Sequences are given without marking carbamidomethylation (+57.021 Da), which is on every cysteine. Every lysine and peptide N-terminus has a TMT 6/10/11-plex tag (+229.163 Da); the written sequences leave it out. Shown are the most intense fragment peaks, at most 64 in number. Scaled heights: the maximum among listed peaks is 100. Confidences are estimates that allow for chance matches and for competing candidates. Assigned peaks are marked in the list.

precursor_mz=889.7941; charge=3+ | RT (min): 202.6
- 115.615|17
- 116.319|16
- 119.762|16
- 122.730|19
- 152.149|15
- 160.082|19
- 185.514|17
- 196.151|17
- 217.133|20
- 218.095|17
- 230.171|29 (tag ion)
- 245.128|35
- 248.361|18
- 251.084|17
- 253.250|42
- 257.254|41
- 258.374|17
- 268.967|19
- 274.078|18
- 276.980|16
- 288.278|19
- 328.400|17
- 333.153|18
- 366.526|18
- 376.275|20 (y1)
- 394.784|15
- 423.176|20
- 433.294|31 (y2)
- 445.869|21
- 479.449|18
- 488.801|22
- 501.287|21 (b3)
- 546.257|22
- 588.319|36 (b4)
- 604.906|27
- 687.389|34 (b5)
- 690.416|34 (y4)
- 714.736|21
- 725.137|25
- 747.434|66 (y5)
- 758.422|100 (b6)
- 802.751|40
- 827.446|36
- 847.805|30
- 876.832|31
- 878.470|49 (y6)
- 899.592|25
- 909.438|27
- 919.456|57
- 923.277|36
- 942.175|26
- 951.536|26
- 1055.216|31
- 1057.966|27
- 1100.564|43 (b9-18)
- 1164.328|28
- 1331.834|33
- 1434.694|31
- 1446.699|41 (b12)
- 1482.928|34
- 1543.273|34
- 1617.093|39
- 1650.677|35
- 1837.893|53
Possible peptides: {"GVDSVACISVNDPFVMGAWGK": 0.99}
Mods: only the fixed ones; Elemental formula: C113[13C]8H189N27[15N]2O34S2; Calculated monoisotopic mass: 2666.3602 Da; Source protein: Peroxiredoxin-5 (MGAL_10B088510, A0A8B6GKK6); Position in protein: 97-117; Protein's organism: Mytilus galloprovincialis; Observed mass: 2666.360 Da; Order not fixed by the main ion series: G1-D3, C7-D12, P13-V15, A18-W19

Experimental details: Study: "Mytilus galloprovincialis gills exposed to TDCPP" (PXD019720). Sample from Mytilus galloprovincialis. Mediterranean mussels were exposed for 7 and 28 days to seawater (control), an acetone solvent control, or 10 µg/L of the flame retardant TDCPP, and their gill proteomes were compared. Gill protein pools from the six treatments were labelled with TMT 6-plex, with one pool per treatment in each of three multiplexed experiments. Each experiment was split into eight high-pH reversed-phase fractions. Sample conditions: run type: fraction series; material: gills; mixed conditions: control, solvent control (acetone) and TDCPP 10 µg/L at 7 and 28 days; extract: high pH reversed-phase peptide fraction; fraction: fraction 7. Digestion: trypsin. MS/MS acquired on LTQ Orbitrap Elite.